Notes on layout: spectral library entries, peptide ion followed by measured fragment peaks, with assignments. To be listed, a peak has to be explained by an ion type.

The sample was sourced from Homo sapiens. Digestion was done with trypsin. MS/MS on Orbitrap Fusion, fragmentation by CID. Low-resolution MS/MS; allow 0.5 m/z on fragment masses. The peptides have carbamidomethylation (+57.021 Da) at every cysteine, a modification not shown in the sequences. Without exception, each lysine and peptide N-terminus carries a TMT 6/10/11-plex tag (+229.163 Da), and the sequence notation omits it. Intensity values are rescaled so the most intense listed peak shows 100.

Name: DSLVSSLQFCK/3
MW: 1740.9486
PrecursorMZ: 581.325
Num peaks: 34
268.57 3 y2++
342.27 33 y3++
376.33 24 y1
377.39 4 y1 M+1
400.86 9 b6-H2O++
406.44 19 y4++
457.30 74 b7-H2O++
462.88 5 y5++
466.32 44 b7++
506.30 2 y6++
530.40 20 b8++
536.41 76 y2
545.21 11 b3
546.31 1 b3 M+1
549.94 4 y7++
594.84 5 b9-H2O++
603.98 100 b9++
644.37 15 b4
683.43 60 y3
684.48 18 y3 M+1
731.35 5 b5
732.50 2 b5 M+1
794.31 4 y4-NH3
800.40 12 b6-H2O
801.50 2 b6-H2O M+1
811.41 20 y4
812.52 7 y4 M+1
818.47 16 b6
819.56 4 b6 M+1
931.48 13 b7
932.65 4 b7 M+1
1059.57 18 b8
1060.57 7 b8 M+1
1206.75 3 b9
Estimated confidence: 0.99